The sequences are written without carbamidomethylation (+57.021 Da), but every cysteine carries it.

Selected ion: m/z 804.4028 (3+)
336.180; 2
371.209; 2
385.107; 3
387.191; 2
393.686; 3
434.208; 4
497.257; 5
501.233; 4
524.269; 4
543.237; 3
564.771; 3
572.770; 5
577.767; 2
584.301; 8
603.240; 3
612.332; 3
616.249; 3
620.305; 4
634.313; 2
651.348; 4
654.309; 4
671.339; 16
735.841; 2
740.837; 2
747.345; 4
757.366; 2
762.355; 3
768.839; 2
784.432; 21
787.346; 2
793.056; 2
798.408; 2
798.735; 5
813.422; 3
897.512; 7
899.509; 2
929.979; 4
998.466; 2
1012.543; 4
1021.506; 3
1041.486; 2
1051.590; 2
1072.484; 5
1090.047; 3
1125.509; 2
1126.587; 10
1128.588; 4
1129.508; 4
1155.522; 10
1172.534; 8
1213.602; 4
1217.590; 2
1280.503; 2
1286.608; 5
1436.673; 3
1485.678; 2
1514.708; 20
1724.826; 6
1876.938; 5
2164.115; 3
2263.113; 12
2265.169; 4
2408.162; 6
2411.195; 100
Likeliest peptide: FTNATHNLDGTLNDLLSNVSHK
P(correct): 0.90
Mods: none
Theoretical neutral mass: 2410.1877 Da
Mass error: -0.5 ppm
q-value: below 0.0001
Measured neutral mass: 2410.187 Da
Interpreted peaks:
  336.180 y6(2+)
  371.209 y3
  387.191 int LDGT
  393.686 b7(2+)
  434.208 b4
  577.767 b11-18(2+)
  634.313 b12-18(2+)
  654.309 b6-18
  671.339 y6
  784.432 y7
  798.408 precursor-18(3+)
  798.735 precursor-17(3+)
  813.422 y15(2+)
  897.512 y8
  929.979 y17-18(2+)
  1012.543 y9
  1126.587 y10
  1155.522 b11-17
  1172.534 b11
  1514.708 b14
  1876.938 y17
  2411.195 precursor

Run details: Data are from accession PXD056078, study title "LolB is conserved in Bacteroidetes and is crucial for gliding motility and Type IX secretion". Sample origin: Flavobacterium johnsoniae. Digestion protease: trypsin. Measurements were performed with timsTOF Pro as the instrument.